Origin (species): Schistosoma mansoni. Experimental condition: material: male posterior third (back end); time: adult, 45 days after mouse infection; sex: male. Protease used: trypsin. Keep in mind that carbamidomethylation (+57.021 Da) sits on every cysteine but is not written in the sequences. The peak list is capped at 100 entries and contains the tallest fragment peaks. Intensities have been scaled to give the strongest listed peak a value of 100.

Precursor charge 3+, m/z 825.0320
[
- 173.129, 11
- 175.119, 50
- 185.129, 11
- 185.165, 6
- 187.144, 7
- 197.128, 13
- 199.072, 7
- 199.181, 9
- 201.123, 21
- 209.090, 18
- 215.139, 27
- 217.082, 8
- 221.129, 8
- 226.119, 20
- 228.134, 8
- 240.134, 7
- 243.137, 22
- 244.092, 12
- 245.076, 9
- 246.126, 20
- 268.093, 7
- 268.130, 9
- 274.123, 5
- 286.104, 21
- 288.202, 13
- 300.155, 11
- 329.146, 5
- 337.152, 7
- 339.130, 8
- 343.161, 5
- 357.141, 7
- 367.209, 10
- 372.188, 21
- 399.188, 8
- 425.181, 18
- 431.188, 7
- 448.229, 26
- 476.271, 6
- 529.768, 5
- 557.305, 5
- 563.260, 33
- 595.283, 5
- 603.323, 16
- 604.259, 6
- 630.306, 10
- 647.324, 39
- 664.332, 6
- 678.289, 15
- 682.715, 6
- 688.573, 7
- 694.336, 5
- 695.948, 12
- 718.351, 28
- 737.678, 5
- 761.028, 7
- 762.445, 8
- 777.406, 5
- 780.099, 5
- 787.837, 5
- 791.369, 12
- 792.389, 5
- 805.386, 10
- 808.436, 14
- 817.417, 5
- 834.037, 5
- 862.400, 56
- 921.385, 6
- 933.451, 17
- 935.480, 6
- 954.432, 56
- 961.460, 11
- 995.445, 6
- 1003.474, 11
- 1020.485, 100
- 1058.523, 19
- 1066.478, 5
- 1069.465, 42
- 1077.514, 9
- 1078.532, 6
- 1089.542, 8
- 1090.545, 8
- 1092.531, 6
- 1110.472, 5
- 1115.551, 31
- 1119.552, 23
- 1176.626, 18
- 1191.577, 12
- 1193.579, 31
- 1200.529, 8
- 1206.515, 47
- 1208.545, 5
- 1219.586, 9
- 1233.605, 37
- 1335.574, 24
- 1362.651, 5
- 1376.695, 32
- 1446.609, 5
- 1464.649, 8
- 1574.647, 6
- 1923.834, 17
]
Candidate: NKEIM(ox)SYQQEHDYIDDCLR [99%]
Elemental formula: C103H157N29O38S2 | Calculated monoisotopic mass: 2472.0686 Da | Mass error: +2.3 ppm | Intensity explained: 28% | Bond coverage: 13 of 18 | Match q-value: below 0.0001 | Measured neutral mass: 2472.074 Da | Order not shown by the fragments: N1-E3, S6-Q9
Peak identities: 175.119: y1, 226.119: b2-NH3, 243.137: b4++, 288.202: y2, 372.188: b3, 448.229: y3, 563.260: y4, 678.289: y5, 787.837: y12-NH3++, 791.369: y6, 921.385: y14++, 954.432: y7, 1069.465: y8, 1206.515: y9, 1335.574: y10, 1446.609: y11-NH3, 1574.647: y12-NH3